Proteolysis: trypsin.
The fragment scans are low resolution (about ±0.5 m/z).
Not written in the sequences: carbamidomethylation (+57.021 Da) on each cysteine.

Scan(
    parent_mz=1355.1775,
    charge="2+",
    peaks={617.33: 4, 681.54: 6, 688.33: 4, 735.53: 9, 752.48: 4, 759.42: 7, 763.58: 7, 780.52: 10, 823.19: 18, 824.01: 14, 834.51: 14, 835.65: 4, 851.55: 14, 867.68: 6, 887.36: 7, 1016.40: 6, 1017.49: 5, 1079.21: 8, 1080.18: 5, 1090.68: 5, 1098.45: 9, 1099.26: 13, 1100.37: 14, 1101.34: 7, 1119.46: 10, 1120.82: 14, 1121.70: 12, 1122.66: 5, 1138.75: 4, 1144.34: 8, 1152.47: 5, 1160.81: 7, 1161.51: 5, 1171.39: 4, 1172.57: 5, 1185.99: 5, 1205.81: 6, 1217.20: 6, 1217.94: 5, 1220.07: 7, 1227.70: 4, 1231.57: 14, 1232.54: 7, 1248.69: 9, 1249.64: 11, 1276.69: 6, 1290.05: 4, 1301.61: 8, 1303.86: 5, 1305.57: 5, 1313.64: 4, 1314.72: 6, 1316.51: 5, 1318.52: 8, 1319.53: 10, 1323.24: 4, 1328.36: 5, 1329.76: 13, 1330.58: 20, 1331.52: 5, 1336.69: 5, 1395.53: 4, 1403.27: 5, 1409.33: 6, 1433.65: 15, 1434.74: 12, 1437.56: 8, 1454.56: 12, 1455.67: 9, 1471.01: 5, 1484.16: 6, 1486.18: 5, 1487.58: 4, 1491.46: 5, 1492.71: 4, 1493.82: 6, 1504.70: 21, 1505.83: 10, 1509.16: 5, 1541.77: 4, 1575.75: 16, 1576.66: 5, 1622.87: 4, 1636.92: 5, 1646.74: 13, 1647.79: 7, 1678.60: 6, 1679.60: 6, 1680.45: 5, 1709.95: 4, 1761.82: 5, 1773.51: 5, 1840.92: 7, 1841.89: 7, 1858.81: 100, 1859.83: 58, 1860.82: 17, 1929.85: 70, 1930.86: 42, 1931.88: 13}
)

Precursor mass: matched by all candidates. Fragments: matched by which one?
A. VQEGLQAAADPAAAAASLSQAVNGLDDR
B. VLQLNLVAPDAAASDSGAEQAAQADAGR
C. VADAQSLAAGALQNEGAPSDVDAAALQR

B
The matched b and y ions number 4 for A, 24 for B and 1 for C.

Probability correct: 99%
Ions assigned:
mz,ion
617.33,y(6)
681.54,b(6)
688.33,y(7)
752.48,a(7)
759.42,y(8)
763.58,b(7)-NH3
780.52,b(7)
834.51,b(8)-NH3
835.65,b(8)-NH3 isotope
851.55,b(8)
887.36,y(9)
1016.40,y(10)
1017.49,y(10) isotope
1205.81,b(12)
1231.57,y(13)
1232.54,y(13) isotope
1248.69,a(13)
1276.69,b(13)
1433.65,y(15)
1434.74,y(15) isotope
1487.58,y(16)-NH3
1504.70,y(16)
1505.83,y(16) isotope
1575.75,y(17)
1576.66,y(17) isotope
1622.87,b(17)
1646.74,y(18)
1647.79,y(18) isotope
1761.82,y(19)
1858.81,y(20)
1859.83,y(20) isotope
1929.85,y(21)
1930.86,y(21) isotope